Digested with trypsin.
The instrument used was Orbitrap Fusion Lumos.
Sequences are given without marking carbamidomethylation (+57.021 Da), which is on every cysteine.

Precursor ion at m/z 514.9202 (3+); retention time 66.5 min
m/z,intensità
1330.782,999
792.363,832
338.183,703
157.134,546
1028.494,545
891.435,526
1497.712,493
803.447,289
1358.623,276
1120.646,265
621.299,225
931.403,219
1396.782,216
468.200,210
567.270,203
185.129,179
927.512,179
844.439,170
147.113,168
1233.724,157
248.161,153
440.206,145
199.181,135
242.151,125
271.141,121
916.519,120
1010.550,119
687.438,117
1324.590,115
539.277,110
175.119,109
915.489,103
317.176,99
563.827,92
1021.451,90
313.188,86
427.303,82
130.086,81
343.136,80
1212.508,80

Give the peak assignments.
157.13 (a2), 175.12 (y1), 185.13 (b2), 242.15 (b3), 271.14 (VGN internal), 338.18 (y2), 468.20 (GSWH internal), 621.30 (y5), 792.36 (y7), 891.44 (y8), 1028.49 (y9), 1358.62 (y12)

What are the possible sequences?
#1 ALGSWHVGNPADYR | very strong, 99%